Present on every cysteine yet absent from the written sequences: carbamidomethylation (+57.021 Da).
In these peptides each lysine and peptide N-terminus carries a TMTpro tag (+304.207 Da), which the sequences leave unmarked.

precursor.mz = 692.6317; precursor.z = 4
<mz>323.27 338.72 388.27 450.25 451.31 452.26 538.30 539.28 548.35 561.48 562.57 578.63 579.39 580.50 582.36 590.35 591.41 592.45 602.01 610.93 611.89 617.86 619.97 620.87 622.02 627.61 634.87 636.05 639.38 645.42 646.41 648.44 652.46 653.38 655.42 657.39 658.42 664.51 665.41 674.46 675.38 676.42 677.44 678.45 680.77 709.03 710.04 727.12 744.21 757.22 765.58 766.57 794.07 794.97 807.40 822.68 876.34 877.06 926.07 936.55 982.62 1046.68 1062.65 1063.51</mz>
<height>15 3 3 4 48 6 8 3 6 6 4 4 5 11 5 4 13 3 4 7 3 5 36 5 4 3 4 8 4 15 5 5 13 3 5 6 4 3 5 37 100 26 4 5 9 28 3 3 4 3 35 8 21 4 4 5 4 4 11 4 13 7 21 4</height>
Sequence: AYFILDEFLLGGEVQETSK [0.90]
Mods: only the fixed ones | Elemental formula: C116[13C]14H201N23[15N]4O38 | Calculated monoisotopic mass: 2766.4977 Da | Mass error: +0.0 ppm | Source protein: AP-1 complex subunit sigma-2 (AP1S2, P56377) | Neutral mass: 2766.498 Da | Order taken from the database: A1-F8, G12-E16
Peaks accounted for: y1 451.31; y9++ 619.97; b10++ 765.58; b9++ 709.03; b11++ 794.07; y8++ 591.41; b8++ 652.46; y2 538.30; y1 isotope 452.26; y3 639.38

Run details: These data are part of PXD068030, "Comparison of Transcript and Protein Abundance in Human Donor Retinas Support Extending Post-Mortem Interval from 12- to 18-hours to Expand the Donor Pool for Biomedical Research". Organism of origin: Homo sapiens. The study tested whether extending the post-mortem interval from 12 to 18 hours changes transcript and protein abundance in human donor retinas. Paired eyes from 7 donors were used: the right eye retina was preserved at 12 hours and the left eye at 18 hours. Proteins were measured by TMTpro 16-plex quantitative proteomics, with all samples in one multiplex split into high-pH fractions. The sample: material: retina (macular punch inferior to fovea); mixed in multiplex: post-mortem interval 12 h and 18 h, 7 donors; fraction: high pH fraction 30% acetonitrile. Protease: trypsin. Spectra were acquired by CID fragmentation; the instrument was Orbitrap Eclipse. Fragments were measured at unit resolution, so match them within 0.5 m/z.